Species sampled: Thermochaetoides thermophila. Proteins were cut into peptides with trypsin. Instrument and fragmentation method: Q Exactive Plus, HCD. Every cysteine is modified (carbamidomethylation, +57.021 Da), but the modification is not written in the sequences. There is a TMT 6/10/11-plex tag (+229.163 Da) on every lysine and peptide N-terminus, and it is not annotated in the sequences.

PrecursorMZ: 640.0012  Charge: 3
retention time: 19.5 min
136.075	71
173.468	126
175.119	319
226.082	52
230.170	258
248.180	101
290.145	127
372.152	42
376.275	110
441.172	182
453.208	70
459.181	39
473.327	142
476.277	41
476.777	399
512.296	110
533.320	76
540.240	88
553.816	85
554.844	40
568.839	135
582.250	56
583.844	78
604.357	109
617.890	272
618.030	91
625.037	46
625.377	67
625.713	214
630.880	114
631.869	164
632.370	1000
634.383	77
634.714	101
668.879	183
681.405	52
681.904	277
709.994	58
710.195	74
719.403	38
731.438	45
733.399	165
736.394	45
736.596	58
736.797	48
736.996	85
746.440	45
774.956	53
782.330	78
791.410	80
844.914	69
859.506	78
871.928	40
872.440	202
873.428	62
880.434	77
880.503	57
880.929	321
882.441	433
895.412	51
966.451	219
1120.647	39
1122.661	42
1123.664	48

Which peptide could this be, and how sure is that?
SKYDALAEEYDR
Posterior probability: 99%

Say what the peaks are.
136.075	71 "immonium Y"
173.468	126 "n/a"
175.119	319 "y1"
226.082	52 "n/a"
230.170	258 "intact tag"
248.180	101 "n/a"
290.145	127 "y2"
372.152	42 "n/a"
376.275	110 "n/a"
441.172	182 "n/a"
453.208	70 "y3"
459.181	39 "n/a"
473.327	142 "n/a"
476.277	41 "n/a"
476.777	399 "b4^2"
512.296	110 "b5^2"
533.320	76 "n/a"
540.240	88 "n/a"
553.816	85 "n/a"
554.844	40 "n/a"
568.839	135 "b6^2"
582.250	56 "y4"
583.844	78 "n/a"
604.357	109 "b7^2"
617.890	272 "n/a"
618.030	91 "n/a"
625.037	46 "n/a"
625.377	67 "n/a"
625.713	214 "n/a"
630.880	114 "n/a"
631.869	164 "n/a"
632.370	1000 "n/a"
634.383	77 "n/a"
634.714	101 "n/a"
668.879	183 "b8^2"
681.405	52 "n/a"
681.904	277 "n/a"
709.994	58 "n/a"
710.195	74 "n/a"
719.403	38 "n/a"
731.438	45 "n/a"
733.399	165 "b9^2"
736.394	45 "n/a"
736.596	58 "n/a"
736.797	48 "n/a"
736.996	85 "n/a"
746.440	45 "n/a"
774.956	53 "n/a"
782.330	78 "y6"
791.410	80 "n/a"
844.914	69 "n/a"
859.506	78 "n/a"
871.928	40 "n/a"
872.440	202 "b11^2"
873.428	62 "n/a"
880.434	77 "n/a"
880.503	57 "n/a"
880.929	321 "n/a"
882.441	433 "n/a"
895.412	51 "y7"
966.451	219 "y8"
1120.647	39 "n/a"
1122.661	42 "n/a"
1123.664	48 "n/a"

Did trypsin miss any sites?
Yes, 1; the enzyme did not cut after K2.

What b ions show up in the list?
b4, b5, b6, b7, b8, b9 and b11.